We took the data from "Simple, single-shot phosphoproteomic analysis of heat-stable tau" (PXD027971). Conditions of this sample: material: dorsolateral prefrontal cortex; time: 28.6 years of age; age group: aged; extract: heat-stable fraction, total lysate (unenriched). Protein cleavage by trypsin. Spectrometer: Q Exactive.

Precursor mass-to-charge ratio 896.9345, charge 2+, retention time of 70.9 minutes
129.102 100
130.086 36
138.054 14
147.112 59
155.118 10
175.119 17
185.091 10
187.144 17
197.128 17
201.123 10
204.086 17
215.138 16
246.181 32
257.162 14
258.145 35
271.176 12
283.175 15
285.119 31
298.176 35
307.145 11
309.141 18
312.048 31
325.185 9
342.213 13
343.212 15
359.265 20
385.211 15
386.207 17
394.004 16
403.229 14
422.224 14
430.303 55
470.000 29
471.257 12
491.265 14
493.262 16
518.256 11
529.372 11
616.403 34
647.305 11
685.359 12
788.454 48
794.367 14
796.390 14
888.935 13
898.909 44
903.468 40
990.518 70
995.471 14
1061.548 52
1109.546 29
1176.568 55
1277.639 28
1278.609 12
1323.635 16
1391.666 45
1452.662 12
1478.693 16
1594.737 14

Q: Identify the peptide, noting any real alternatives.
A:
1. KAAAEDVNVTFEDQQK (0.90)

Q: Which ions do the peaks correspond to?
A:
- y(1)-H2O, 129.102
- y(1), 147.112
- y(1)-NH3, 130.086
- y(2)-NH3, 258.145
- y(3)-NH3, 386.207
- y(3), 403.229
- y(2)-H2O, 257.162
- y(6), 794.367
- b(4), 342.213
- b(3), 271.176
- b(5), 471.257
- y(4), 518.256
- y(5), 647.305
- b(4)-NH3, 325.185

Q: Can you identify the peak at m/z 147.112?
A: m/z 147.112 is identified as y(1), representing the last residue (K), charge 1+.

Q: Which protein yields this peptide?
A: Prefoldin subunit 4 (PFDN4, A0A1D5RGY0, Macaca mulatta), residues 7 to 22 (not unique: other genes encoding it, 1).

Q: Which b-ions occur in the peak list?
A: b3, b4 and b5.

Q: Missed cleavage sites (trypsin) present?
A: n = 1; after K1.